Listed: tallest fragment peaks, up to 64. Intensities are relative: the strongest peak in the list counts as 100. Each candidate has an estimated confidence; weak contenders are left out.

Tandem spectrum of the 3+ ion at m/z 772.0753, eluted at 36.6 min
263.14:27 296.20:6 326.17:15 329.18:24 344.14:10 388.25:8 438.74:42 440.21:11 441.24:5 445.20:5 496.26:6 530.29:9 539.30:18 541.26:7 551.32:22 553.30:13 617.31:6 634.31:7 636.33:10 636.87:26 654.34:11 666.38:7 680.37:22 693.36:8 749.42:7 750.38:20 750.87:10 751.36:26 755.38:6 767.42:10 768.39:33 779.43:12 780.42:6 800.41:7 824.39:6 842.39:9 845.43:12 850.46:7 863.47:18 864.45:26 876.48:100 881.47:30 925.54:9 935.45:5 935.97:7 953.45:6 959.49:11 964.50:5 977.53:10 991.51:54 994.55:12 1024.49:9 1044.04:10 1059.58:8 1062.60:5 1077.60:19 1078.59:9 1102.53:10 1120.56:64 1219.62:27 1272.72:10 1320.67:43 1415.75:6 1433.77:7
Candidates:
1. INTPDLNILTVEDPVEYQLK	secure, 99%
Mods: none | Chemical formula: C104H168N24O35 | Intensity explained: 74% | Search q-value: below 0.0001 | From protein: protein-secreting ATPase (gspE, Q1D9E1) | Protein's organism: Myxococcus xanthus | Measured neutral mass: 2313.204 Da | Stretches of unproven order: I1-N2, P4-D5, Q18-K20
Annotation:
263.14 27 n/a
296.20 6 n/a
326.17 15 internal-PDL
329.18 24 b3
344.14 10 internal-VED
388.25 8 y3
438.74 42 y7++
440.21 11 internal-PDLN
441.24 5 n/a
445.20 5 internal-TVED
496.26 6 y8++
530.29 9 n/a
539.30 18 n/a
541.26 7 b5
551.32 22 y4
553.30 13 internal-PDLNI
617.31 6 n/a
634.31 7 n/a
636.33 10 b6-H2O
636.87 26 n/a
654.34 11 b6
666.38 7 internal-PDLNIL
680.37 22 y5
693.36 8 n/a
749.42 7 n/a
750.38 20 b7-H2O
750.87 10 n/a
751.36 26 b7-NH3
755.38 6 n/a
767.42 10 n/a
768.39 33 b7
779.43 12 y6
780.42 6 n/a
800.41 7 n/a
824.39 6 n/a
842.39 9 n/a
845.43 12 n/a
850.46 7 n/a
863.47 18 b8-H2O
864.45 26 b8-NH3
876.48 100 y7
881.47 30 b8
925.54 9 n/a
935.45 5 n/a
935.97 7 n/a
953.45 6 n/a
959.49 11 n/a
964.50 5 n/a
977.53 10 b9-NH3
991.51 54 y8
994.55 12 b9
1024.49 9 n/a
1044.04 10 y18++
1059.58 8 n/a
1062.60 5 n/a
1077.60 19 b10-H2O
1078.59 9 b10-NH3
1102.53 10 y9-H2O
1120.56 64 y9
1219.62 27 y10
1272.72 10 n/a
1320.67 43 y11
1415.75 6 y12-H2O
1433.77 7 y12

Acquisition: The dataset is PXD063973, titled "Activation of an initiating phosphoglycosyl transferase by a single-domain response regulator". Species: Myxococcus xanthus DK 1622. Recorded for this sample: strain: DK1622 background; material: cells. Proteolysis was carried out with trypsin. Mass spectrometer: Orbitrap Exploris 480. Fragmentation method: HCD.